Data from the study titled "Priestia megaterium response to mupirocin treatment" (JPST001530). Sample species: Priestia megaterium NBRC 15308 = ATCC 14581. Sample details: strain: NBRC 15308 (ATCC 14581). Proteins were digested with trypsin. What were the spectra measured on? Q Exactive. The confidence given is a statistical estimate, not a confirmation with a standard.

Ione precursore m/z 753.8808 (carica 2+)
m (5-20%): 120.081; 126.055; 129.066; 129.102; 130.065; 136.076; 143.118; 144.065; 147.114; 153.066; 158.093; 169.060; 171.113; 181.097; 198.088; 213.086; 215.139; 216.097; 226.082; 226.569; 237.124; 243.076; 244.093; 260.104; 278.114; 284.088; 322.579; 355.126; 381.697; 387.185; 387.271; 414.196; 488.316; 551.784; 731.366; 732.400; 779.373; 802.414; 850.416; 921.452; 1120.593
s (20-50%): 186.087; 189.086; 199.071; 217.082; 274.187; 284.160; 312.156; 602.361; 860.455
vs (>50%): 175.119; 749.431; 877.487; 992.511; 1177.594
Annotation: y_1 (175.12), y_2 (274.19), y_3 (387.27), y_4 (488.32), y_5 (602.36), y_6 (749.43), y_7 (877.49), y_8 (992.51), y_10 (1177.59), b_2 (217.08), b_4 (387.19), y_1-NH3 (158.09), y_6-NH3 (732.40), y_7-NH3 (860.46), y_9-H2O++ (551.78), b_2-H2O (199.07), b_3-H2O (312.16), a_2 (189.09), internal-IG-CO (143.12), internal-IG (171.11), internal-GQ (186.09), internal-NT-H2O (198.09), internal-TI (215.14), internal-NT (216.10), internal-QD (244.09), internal-IGQD (414.20), F immonium (120.08)
Shortlist:
1. DTIGQDQFNTLVR 99%
Monoisotopic mass: 1505.7474 Da; Share of listed intensity explained: 73%; Bond coverage: 11 of 12; From protein: Foldase protein PrsA (prsA1, A0A0B6AK23); Location: 55-67; Neutral mass: 1505.747 Da; Order not fixed by the main ion series: D1-T2